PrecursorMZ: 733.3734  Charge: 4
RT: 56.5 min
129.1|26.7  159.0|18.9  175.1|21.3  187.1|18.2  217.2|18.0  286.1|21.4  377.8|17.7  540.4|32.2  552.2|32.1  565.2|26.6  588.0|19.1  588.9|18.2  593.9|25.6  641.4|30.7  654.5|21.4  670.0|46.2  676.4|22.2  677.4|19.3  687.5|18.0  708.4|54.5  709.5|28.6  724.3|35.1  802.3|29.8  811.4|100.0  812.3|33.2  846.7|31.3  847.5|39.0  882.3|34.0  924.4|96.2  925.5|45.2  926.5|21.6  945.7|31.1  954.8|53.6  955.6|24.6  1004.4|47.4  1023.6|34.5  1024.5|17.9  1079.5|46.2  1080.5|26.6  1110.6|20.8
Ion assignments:
175.1,y1 +R
552.2,y4 +MMD
708.4,y6 +GV
811.4,y7 +C
924.4,y8 +L
1023.6,y9 +V
802.3,y22^3
641.4,b5
377.8,b6^2 +L
1110.6,b9 +QDI
565.2,b15^3
954.8,b17^2 +SQ
1004.4,b18^2 +V
670.0,b18^3
945.7,b17-H2O^2
846.7,y16^2 or b15^2
709.5,y6+i
812.3,y7+i
925.5,y8+i
1024.5,y9+i
Shortlist:
- IREQNLQDIKTAGPQSQVLCGVMMDR (confidence 99%)
Elemental formula: C121H208N38O40S3
Matched intensity: 61%
Precursor neutral mass: 2929.464 Da

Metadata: organism=Mus musculus. Nuclear extracts, anti-FLAG M2 magnetic bead IP, on-bead trypsin/LysC digestion, C18 StageTip desalting; nano-LC on 50 cm C18 column, 100 min gradient, Orbitrap Fusion with HCD fragmentation and ion trap MS2; label-free quantification. Digested with trypsin. Spectra were acquired by HCD fragmentation; the instrument was Orbitrap Fusion. Fragment tolerance: 0.5 m/z.